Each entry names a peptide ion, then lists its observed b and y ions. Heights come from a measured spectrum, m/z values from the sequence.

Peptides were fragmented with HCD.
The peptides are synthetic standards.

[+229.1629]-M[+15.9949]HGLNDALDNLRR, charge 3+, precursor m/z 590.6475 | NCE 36
175.119 (730) [y1]
257.636 (77) [b2(2+)]
279.677 (884) [y4(2+)]
286.147 (115) [b3(2+)]
337.191 (77) [y5(2+)]
377.206 (77) [b1]
393.733 (38) [y6(2+)]
399.710 (77) [b5(2+)]
429.251 (999) [y7(2+)]
457.224 (230) [b6(2+)]
486.765 (38) [y8(2+)]
492.742 (77) [b7(2+)]
514.265 (77) [b2]
543.786 (38) [y9(2+)]
558.347 (192) [y4]
571.286 (230) [b3]
600.328 (38) [y10(2+)]
606.798 (77) [b9(2+)]
628.839 (115) [y11(2+)]
673.374 (115) [y5]
684.370 (77) [b4]
697.368 (269) [y12(2+)]
786.458 (38) [y6]
798.413 (115) [b5]
857.495 (115) [y7]
913.440 (77) [b6]

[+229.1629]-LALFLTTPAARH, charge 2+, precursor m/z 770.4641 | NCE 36
156.077 (340) [y1]
312.178 (50) [y2]
343.254 (969) [b1]
383.215 (30) [y3]
414.291 (999) [b2]
454.252 (20) [y4]
527.375 (829) [b3]
551.305 (230) [y5]
652.353 (130) [y6]
674.444 (599) [b4]
692.929 (579) [b11(2+)]
753.400 (280) [y7]
787.528 (350) [b5]
866.484 (250) [y8]
888.576 (190) [b6]
989.623 (240) [b7]
1013.553 (320) [y9]
1126.637 (230) [y10]
1157.713 (30) [b9]
1197.674 (410) [y11]
1228.750 (60) [b10]

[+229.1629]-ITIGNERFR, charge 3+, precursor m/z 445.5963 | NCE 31
175.119 (320) [y1]
239.648 (380) [y3(2+)]
304.169 (70) [y4(2+)]
322.187 (200) [y2]
343.254 (240) [b1]
361.191 (30) [y5(2+)]
389.701 (50) [y6(2+)]
444.302 (999) [b2]
478.288 (40) [y3]
496.767 (340) [y8(2+)]
507.301 (300) [b7(2+)]
557.386 (180) [b3]
580.835 (140) [b8(2+)]
614.407 (200) [b4]
728.450 (60) [b5]
778.395 (50) [y6]
857.493 (60) [b6]
891.480 (10) [y7]
992.527 (20) [y8]

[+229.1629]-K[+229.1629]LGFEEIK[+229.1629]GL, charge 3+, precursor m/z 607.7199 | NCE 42
132.102 (30) [y1]
189.123 (30) [y2]
294.218 (380) [b1(2+)]
350.760 (190) [b2(2+)]
379.270 (420) [b3(2+)]
452.805 (220) [b4(2+)]
517.326 (549) [b5(2+)]
546.381 (549) [y3]
581.847 (999) [b6(2+)]
587.428 (190) [b1]
638.389 (170) [b7(2+)]
659.465 (200) [y4]
700.512 (50) [b2]
757.534 (60) [b3]
788.508 (150) [y5]
904.602 (50) [b4]
917.551 (90) [y6]
1033.645 (80) [b5]
1064.619 (40) [y7]
1121.640 (150) [y8]
1162.687 (170) [b6]
1234.724 (80) [y9]
1275.771 (50) [b7]

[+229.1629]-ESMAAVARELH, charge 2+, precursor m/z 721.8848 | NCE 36
156.077 (999) [y1]
269.161 (160) [y2]
359.213 (320) [b1]
398.203 (40) [y3]
446.245 (180) [b2]
523.287 (240) [b8(2+)]
554.305 (40) [y4]
577.285 (140) [b3]
587.808 (310) [b9(2+)]
625.342 (60) [y5]
644.350 (130) [b10(2+)]
648.322 (240) [b4]
719.360 (400) [b5]
724.410 (40) [y6]
795.447 (80) [y7]
818.428 (270) [b6]
866.484 (110) [y8]
889.465 (130) [b7]
997.525 (90) [y9]
1084.557 (230) [y10]